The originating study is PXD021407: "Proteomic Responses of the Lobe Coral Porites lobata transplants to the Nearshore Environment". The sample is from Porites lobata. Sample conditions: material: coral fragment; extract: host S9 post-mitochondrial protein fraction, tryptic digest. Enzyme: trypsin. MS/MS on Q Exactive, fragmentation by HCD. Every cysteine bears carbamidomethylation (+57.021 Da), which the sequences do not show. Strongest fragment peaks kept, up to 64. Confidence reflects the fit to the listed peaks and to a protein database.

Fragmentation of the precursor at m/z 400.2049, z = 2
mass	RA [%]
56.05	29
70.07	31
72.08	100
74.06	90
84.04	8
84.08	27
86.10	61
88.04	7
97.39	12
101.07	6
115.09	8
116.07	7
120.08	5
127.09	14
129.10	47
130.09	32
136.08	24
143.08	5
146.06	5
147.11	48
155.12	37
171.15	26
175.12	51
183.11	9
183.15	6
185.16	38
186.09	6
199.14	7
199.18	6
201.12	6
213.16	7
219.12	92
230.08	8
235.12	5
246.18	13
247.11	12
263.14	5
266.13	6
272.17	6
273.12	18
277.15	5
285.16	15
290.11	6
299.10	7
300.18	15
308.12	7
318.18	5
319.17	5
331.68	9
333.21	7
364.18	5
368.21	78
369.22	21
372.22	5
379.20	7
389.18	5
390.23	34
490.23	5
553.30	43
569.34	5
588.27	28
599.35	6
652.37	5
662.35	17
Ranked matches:
1. M(ox)VYGSVK	99%
PTMs: oxidation on M1 | Elemental formula: C35H58N8O11S | Calculated mass: 798.3946 Da | Mass error: +0.8 ppm | Matched intensity: 47% | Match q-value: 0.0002 | Source protein: ADF-H domain-containing protein (PLOB_00042993, A0ABN8N3I1) | Neutral mass: 798.395 Da
Interpreted peaks:
72.08,imm. V
219.12,a2
368.21,precursor-CH4SO++
147.11,y1
129.10,y1-H2O
553.30,y5
390.23,y4
130.09,y1-NH3
84.08,imm. K-NH3
136.08,imm. Y
246.18,y2
247.11,b2
183.11,b2-CH4SO
308.12,internal-YGS
333.21,y3
290.11,internal-YGS-H2O
652.37,y6
277.15,y5++
372.22,y4-H2O
490.23,b5-CH4SO